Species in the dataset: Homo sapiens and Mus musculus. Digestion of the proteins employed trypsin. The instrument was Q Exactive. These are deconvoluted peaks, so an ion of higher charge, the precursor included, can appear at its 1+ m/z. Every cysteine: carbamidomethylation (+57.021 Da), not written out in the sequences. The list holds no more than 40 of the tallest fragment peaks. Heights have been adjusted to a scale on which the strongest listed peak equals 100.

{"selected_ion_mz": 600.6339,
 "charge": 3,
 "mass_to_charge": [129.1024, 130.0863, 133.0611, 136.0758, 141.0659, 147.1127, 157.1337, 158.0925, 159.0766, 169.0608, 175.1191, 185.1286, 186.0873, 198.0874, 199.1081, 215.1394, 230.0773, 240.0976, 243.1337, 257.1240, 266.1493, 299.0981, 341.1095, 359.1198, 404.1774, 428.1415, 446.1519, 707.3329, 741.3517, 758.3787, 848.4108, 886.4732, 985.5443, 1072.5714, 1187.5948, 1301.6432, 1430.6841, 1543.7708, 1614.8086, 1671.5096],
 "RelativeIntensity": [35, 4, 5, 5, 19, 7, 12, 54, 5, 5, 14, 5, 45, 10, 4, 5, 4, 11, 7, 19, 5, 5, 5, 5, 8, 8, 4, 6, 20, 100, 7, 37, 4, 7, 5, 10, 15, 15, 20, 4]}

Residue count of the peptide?
Length: 17 residues.

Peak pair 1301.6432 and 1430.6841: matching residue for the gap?
Taking the difference yields 129.0409, in agreement with glutamate (E), residue mass 129.0426.

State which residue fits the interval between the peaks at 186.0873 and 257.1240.
A difference of 71.0367 is observed; it matches alanine (A), residue mass 71.0371.

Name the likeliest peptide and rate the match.
NAAIENDSVKPTRPSSN (prob. 99%)

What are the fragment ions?
y(1) +N (133.0611), y(4) +PSS (404.1774), y(7) +PTR (758.3787), y(8) +K (886.4732), y(9) +V (985.5443), y(10) +S (1072.5714), y(11) +D (1187.5948), y(12) +N (1301.6432), y(13) +E (1430.6841), y(14) +I (1543.7708), y(15) +A (1614.8086), b(2) +NA (186.0873), b(3) +A (257.1240), y(7)-NH3 (741.3517), y(13)-NH3^2 (707.3329), b(2)-NH3 (169.0608), b(3)-NH3 (240.0976), a(2) (158.0925), internal-AI-CO (157.1337), internal-AI (185.1286), internal-PT (199.1081), internal-IE-CO (215.1394), internal-ND (230.0773), internal-IE (243.1337), internal-END-H2O (341.1095), internal-END (359.1198), internal-ENDS (446.1519)

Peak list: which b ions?
b2 and b3.

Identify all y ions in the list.
y1, y4, y7, y8, y9, y10, y11, y12, y13, y14 and y15.

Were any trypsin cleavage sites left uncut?
None present.

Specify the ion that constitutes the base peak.
m/z 758.3787 = y(7); the last 7 residues (PTRPSSN), charge 1+.